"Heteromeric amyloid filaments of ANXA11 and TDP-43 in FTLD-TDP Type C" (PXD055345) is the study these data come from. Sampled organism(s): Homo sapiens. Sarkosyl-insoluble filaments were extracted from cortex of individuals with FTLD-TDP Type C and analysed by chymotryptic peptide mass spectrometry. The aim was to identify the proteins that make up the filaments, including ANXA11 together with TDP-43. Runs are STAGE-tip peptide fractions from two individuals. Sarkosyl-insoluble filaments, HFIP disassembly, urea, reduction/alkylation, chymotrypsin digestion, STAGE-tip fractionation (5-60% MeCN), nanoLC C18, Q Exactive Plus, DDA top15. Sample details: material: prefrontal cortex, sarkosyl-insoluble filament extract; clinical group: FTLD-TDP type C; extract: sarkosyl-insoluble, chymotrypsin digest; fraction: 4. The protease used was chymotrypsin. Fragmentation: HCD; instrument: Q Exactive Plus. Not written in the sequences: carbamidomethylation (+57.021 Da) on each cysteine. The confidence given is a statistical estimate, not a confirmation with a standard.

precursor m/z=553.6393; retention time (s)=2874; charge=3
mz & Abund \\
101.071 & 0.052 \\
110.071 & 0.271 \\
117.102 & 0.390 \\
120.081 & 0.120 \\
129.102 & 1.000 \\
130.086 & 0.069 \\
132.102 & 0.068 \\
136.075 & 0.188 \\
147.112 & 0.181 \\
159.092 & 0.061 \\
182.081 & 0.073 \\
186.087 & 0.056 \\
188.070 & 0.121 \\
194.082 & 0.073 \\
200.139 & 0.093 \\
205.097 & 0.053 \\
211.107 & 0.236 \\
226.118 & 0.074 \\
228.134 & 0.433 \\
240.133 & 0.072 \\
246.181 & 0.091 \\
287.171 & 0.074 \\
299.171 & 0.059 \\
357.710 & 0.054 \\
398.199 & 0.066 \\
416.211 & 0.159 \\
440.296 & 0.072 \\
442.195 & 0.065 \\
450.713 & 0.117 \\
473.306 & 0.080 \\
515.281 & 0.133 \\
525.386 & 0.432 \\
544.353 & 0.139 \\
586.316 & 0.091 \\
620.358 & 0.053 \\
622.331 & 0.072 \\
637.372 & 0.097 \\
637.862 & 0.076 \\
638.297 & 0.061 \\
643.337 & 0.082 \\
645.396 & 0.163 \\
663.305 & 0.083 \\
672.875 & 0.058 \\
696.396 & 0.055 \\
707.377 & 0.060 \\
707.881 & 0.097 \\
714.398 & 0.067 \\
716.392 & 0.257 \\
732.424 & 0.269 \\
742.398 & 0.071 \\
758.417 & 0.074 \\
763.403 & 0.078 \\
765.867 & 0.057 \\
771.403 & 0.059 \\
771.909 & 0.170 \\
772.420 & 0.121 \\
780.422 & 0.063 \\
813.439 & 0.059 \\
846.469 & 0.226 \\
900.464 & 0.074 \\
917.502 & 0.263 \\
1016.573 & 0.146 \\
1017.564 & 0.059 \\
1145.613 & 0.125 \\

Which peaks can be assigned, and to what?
{"147.112": "y1 +K", "246.181": "y2 +V", "473.306": "y4 +NL", "645.396": "y6 +TA", "732.424": "y7 +S", "846.469": "y8 +N", "917.502": "y9 +A", "1016.573": "y10 +V", "1145.613": "y11 +E", "672.875": "y13²⁺ +AK", "716.392": "y14²⁺ +S", "780.422": "y15²⁺ +Q", "228.134": "b2 +VQ", "643.337": "b6", "813.439": "b8 +VA", "707.377": "b14²⁺", "129.102": "y1-H2O", "130.086": "y1-NH3", "357.710": "y7-H2O²⁺", "707.881": "y14-NH3²⁺", "771.909": "y15-NH3²⁺", "211.107": "b2-NH3", "200.139": "a2", "287.171": "a3", "186.087": "AN internal", "299.171": "ANL internal", "416.211": "SAKE internal", "101.071": "Q immonium"}

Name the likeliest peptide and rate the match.
VQSAKEVANSTANLVK 99%